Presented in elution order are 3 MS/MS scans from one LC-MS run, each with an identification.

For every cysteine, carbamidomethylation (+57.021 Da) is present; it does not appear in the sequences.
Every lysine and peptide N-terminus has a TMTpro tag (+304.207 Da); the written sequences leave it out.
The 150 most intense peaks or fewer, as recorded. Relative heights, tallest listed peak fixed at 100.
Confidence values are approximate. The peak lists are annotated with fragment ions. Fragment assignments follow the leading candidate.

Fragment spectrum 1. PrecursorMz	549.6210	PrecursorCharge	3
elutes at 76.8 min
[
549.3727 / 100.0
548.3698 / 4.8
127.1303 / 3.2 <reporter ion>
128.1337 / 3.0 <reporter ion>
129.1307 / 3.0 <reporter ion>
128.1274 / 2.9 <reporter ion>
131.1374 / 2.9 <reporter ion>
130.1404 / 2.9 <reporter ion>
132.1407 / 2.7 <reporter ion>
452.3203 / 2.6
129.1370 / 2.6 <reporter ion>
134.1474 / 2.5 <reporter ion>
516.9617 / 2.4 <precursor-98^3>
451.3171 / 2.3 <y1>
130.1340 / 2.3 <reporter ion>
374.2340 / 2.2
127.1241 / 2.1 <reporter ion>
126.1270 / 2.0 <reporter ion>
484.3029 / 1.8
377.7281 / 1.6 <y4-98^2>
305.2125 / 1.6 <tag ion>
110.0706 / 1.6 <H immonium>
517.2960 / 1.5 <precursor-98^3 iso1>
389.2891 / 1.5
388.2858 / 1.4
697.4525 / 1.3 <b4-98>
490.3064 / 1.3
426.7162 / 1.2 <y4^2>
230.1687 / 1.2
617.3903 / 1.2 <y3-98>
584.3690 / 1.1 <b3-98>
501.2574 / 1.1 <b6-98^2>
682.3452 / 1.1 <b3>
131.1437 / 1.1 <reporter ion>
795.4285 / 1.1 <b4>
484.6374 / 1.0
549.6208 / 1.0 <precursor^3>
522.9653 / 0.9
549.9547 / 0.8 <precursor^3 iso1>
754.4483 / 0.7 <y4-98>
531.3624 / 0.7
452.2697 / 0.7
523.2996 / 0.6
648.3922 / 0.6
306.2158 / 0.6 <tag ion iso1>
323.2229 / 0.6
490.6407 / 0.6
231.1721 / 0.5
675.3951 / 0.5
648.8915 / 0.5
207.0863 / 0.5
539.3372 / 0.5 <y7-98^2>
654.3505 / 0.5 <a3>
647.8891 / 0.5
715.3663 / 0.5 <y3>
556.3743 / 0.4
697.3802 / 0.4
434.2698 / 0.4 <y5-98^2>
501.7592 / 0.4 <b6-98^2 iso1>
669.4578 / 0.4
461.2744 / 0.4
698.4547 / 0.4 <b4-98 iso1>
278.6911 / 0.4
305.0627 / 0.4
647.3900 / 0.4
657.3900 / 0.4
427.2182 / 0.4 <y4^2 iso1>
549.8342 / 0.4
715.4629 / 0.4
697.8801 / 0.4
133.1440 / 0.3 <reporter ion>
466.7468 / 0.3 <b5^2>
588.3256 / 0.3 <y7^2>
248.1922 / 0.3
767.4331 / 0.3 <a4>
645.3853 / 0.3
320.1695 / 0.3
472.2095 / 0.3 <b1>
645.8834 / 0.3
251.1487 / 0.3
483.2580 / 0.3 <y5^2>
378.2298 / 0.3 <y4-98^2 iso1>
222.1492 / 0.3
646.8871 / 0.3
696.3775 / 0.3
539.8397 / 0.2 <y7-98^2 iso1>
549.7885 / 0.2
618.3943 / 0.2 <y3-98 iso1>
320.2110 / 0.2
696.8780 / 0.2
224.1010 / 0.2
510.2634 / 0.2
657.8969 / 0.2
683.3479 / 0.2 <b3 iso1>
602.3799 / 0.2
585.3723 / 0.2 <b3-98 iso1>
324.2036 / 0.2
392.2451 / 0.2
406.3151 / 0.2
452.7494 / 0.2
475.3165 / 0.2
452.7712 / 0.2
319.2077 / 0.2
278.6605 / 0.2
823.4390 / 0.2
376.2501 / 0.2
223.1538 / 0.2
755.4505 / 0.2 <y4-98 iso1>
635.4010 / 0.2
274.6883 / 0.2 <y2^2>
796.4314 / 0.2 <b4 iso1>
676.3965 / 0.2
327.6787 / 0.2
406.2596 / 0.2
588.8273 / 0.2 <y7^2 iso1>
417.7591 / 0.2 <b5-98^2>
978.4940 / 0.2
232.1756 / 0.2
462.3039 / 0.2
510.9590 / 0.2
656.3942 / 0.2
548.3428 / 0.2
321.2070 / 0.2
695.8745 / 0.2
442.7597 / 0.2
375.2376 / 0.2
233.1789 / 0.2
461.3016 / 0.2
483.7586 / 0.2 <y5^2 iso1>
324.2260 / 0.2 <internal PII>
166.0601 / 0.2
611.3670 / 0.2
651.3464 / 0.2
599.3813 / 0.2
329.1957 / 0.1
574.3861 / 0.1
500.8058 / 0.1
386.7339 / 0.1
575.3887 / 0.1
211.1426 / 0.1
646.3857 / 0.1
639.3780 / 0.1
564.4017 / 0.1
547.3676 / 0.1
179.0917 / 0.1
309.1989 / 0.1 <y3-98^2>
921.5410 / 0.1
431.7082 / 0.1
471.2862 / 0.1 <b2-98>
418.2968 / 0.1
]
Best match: S(ph)PIIHS(ph)PK (confident)
Elemental formula: C56[13C]14H119N13[15N]4O23P2
Calculated mass: 1645.8491 Da
Observed mass: 1645.841 Da
Order not fixed by the main ion series: P2-I3

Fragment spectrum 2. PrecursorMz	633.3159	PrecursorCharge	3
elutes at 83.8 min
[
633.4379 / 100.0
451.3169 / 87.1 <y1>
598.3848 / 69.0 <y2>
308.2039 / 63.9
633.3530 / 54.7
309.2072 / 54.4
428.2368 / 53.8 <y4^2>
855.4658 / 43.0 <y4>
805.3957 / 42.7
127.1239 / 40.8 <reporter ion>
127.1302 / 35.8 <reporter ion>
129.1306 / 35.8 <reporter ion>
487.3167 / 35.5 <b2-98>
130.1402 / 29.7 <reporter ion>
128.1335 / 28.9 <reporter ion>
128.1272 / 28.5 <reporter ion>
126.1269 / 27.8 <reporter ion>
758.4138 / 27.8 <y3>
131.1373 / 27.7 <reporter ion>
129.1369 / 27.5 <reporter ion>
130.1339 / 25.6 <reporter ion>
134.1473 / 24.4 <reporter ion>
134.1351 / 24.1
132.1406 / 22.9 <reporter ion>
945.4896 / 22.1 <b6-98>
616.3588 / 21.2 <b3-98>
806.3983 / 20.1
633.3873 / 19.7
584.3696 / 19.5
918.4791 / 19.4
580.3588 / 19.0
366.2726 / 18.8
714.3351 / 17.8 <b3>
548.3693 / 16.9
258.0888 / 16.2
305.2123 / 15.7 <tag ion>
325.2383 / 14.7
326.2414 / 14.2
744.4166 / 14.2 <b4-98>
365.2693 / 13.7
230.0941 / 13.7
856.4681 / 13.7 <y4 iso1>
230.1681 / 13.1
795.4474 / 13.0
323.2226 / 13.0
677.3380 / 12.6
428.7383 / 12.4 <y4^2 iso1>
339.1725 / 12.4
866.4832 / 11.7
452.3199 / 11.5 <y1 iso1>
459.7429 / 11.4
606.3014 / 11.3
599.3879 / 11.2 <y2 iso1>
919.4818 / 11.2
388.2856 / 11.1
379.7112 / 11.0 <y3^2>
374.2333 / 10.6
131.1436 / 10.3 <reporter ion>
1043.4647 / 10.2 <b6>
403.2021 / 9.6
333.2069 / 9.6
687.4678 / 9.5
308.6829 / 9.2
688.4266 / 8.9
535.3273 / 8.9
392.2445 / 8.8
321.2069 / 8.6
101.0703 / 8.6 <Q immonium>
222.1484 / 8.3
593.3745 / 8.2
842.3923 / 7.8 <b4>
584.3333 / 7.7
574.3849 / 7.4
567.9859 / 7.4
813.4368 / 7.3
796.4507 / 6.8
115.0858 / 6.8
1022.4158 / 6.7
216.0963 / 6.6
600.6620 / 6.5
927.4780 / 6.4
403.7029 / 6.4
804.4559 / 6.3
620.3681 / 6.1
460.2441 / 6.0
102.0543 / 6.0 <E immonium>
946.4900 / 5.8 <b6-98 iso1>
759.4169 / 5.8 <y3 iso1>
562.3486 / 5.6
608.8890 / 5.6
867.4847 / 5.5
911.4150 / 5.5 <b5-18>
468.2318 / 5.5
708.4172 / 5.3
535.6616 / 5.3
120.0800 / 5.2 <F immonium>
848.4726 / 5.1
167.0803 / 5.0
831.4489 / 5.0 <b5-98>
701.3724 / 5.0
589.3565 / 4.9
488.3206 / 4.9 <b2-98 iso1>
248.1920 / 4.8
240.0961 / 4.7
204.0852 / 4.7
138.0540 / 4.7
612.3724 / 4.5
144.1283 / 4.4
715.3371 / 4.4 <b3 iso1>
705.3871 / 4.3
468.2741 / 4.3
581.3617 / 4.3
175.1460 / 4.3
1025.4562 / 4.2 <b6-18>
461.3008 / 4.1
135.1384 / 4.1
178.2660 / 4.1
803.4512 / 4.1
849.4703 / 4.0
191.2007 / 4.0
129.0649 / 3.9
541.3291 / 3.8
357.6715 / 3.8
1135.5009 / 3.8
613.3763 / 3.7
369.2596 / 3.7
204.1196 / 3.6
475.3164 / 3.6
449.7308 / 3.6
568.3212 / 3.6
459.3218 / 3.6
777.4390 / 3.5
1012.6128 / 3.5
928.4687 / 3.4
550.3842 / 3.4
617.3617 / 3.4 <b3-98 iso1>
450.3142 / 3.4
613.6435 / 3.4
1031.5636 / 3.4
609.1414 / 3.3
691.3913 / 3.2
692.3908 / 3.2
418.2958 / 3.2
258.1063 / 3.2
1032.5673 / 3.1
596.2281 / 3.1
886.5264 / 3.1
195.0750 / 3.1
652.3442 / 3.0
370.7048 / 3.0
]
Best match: S(ph)IEQSNPCFK (probable)
Elemental formula: C67[13C]14H131N16[15N]4O27PS
Calculated mass: 1896.9302 Da
Observed mass: 1896.926 Da
Order not fixed by the main ion series: S1-E3, S5-N6

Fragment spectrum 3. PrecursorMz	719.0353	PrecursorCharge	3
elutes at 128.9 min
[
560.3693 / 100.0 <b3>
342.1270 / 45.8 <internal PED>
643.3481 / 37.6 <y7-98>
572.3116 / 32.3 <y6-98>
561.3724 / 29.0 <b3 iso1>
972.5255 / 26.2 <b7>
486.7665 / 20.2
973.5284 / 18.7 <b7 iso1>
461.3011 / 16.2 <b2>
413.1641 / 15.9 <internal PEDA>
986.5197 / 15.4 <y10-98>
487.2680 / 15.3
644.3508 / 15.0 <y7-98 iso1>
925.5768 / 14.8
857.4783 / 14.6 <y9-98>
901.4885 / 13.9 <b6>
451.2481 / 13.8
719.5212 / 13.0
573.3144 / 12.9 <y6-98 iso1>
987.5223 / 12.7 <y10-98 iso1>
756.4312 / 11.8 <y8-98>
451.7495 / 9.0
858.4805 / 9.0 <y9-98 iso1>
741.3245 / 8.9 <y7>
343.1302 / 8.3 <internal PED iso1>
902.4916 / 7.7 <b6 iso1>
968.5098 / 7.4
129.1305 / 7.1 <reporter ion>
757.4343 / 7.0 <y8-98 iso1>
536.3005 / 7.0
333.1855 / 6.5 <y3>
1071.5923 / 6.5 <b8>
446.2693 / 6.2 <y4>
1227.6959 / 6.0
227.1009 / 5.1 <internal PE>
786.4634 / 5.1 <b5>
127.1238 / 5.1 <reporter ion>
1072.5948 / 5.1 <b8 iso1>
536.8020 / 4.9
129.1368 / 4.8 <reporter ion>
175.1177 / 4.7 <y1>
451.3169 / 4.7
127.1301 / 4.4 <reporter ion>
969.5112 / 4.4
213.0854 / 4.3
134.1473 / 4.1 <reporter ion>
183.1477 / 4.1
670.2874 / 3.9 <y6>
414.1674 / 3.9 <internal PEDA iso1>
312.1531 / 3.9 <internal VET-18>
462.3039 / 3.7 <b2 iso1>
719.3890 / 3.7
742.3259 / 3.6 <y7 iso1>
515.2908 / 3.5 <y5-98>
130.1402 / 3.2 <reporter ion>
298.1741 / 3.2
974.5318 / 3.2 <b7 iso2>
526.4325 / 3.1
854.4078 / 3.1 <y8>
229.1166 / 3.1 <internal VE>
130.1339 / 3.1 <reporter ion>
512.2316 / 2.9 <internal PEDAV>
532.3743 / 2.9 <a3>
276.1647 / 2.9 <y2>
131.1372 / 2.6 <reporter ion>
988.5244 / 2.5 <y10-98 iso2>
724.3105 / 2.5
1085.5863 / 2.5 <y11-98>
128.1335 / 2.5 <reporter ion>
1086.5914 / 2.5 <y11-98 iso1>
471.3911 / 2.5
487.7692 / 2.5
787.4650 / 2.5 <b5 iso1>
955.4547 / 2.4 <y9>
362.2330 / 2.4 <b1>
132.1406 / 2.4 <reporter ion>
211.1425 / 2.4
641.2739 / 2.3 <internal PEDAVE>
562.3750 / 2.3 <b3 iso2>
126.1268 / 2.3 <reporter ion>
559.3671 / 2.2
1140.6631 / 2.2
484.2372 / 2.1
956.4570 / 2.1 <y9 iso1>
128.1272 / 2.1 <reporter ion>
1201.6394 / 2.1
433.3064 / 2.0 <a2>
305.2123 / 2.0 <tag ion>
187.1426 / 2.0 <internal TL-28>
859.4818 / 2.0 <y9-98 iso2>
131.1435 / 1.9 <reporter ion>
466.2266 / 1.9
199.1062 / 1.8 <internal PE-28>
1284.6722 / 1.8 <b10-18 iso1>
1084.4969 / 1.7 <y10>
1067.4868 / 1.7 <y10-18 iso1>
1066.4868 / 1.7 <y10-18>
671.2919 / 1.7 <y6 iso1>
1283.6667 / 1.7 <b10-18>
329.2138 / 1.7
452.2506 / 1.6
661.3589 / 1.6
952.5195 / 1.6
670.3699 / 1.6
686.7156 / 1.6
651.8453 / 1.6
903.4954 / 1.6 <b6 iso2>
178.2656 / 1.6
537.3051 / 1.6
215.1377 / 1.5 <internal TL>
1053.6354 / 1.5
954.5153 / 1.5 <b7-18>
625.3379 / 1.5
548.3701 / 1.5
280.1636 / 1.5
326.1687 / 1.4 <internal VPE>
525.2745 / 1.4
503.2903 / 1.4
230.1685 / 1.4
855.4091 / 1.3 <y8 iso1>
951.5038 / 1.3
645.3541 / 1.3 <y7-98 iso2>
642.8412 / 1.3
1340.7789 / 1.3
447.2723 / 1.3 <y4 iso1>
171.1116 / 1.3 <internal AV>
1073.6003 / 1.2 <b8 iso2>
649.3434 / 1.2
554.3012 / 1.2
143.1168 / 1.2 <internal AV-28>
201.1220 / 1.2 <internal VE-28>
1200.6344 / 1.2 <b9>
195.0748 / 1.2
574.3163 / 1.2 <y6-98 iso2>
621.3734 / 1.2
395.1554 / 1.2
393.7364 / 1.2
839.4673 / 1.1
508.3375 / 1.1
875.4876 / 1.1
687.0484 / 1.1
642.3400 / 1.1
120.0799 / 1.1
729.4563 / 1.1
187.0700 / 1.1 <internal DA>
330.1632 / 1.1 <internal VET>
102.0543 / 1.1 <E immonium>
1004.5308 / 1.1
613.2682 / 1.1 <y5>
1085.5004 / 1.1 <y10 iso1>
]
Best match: GVVPEDAVETLAGS(ph)LGTR (confident)
Elemental formula: C83[13C]7H153N22[15N]2O34P
Calculated mass: 2154.0894 Da
Observed mass: 2154.084 Da
Order not fixed by the main ion series: P4-E5

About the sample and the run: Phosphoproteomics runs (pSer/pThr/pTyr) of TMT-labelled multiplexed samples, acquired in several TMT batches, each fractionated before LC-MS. Protease for the digest: trypsin. Fragmentation was carried out by HCD.